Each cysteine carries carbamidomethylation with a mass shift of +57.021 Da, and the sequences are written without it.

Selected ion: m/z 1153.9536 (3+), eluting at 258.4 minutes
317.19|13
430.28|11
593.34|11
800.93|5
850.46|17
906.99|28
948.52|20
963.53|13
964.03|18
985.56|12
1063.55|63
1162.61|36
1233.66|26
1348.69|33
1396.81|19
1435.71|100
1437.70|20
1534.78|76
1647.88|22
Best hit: TKDLLNKLNGMGLSDVLIVSDAVDQNLYLAAR
How sure: good
Error: -1.5 ppm | Matched intensity: 91% | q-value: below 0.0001
What each peak is:
317.19|13 y3
430.28|11 y4
593.34|11 y5
800.93|5 b15++
850.46|17 b16++
906.99|28 b17++
948.52|20 y8
963.53|13 b18++
964.03|18 b18++ isotope
985.56|12 n/a
1063.55|63 y9
1162.61|36 y10
1233.66|26 y11
1348.69|33 y12
1396.81|19 n/a
1435.71|100 y13
1437.70|20 n/a
1534.78|76 y14
1647.88|22 y15

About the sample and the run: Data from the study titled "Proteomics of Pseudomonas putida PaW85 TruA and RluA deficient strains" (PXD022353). Sampled organism(s): Pseudomonas putida KT2440. Sample details: strain: PaW85 (KT2440 isogenic); material: whole cells; genotype: wild type; medium: M9 glucose + casamino acids; time: mid-log phase. The digestion used trypsin. The instrument was LTQ Orbitrap XL.